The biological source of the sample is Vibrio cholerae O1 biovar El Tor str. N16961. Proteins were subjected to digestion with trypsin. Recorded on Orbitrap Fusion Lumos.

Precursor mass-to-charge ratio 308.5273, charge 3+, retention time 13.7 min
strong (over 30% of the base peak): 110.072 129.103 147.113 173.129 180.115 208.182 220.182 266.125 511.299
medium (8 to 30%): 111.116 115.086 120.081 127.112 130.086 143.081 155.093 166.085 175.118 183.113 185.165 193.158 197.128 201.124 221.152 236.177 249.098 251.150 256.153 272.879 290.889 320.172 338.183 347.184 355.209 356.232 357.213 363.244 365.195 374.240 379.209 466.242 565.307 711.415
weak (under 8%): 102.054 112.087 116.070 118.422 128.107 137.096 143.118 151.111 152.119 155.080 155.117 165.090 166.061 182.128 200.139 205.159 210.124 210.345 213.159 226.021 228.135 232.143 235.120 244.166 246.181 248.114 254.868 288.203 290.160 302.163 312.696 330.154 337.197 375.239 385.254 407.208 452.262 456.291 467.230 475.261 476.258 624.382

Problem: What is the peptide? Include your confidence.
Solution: VLSIHQVK, probability 99%

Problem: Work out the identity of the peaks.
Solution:
| m/z | ion |
|---|---|
| 511.299 | y4 |
| 110.072 | imm(H) |
| 129.103 | y1-H2O |
| 147.113 | y1 |
| 185.165 | a2 |
| 256.153 | y4^2+ |
| 356.232 | y3-H2O |
| 466.242 | internal-SIHQ |
| 357.213 | y3-NH3 |
| 711.415 | y6 |
| 338.183 | internal-SIH |
| 130.086 | y1-NH3 |
| 379.209 | internal-IHQ |
| 365.195 | internal-HQV |
| 374.240 | y3 |
| 320.172 | internal-SIH-H2O |
| 624.382 | y5 |
| 312.696 | y5^2+ |
| 246.181 | y2 |
| 213.159 | b2 |